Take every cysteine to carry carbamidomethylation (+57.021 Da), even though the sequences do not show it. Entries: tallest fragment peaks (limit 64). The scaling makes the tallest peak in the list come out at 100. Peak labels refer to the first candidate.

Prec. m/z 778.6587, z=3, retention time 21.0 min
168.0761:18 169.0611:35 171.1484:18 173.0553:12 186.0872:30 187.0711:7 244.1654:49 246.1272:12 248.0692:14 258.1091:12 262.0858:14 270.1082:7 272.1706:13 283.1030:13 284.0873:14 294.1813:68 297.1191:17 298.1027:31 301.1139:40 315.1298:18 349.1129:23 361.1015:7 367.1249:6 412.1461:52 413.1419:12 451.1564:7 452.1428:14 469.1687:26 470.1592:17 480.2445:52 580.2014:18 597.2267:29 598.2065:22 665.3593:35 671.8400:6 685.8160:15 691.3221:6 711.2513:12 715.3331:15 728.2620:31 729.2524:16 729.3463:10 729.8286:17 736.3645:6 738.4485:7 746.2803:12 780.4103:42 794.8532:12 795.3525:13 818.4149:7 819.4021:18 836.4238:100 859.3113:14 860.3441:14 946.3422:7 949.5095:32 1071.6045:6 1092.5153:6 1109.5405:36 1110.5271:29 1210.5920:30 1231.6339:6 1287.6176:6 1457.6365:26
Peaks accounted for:
y2: 294.1813
y4: 480.2445
y6: 665.3593
y8: 836.4238
y9: 949.5095
y10: 1109.5405
y11: 1210.5920
y12(2+): 685.8160
y13: 1457.6365
y14(2+): 794.8532
b2: 186.0872
b3: 315.1298
b7: 746.2803
y8-H2O: 818.4149
y8-NH3: 819.4021
y10-NH3: 1092.5153
b2-H2O: 168.0761
b2-NH3: 169.0611
b3-H2O: 297.1191
b3-NH3: 298.1027
b4-H2O: 412.1461
b5-H2O: 469.1687
b5-NH3: 470.1592
b6-H2O: 597.2267
b6-NH3: 598.2065
b7-H2O: 728.2620
b7-NH3: 729.2524
b8-H2O: 859.3113
b9-H2O: 946.3422
internal N(deam)G: 173.0553
internal GE: 187.0711
internal SC: 248.0692
internal CT: 262.0858
internal N(deam)GQ: 301.1139
y14(2+) isotope: 795.3525
Call: QGEN(deam)GQMMSCTCLGNGKGEFK
Estimated probability: 0.80
Runners-up: QGENGQ(deam)MMSCTCLGNGKGEFK (confidence 0.15)
The peaks do not settle the modification site.
Precursor neutral mass: 2332.954 Da

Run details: Organism of origin: Homo sapiens. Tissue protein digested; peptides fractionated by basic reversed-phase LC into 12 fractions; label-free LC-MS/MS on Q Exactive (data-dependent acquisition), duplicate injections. Experimental condition: material: lung tissue; clinical group: lung squamous cell carcinoma tumor; method: label-free LC-MS/MS, Q Exactive, basic reversed-phase fractionation; fraction: bRPLC fraction 07. The digest was prepared with trypsin. Fragmentation technique: HCD.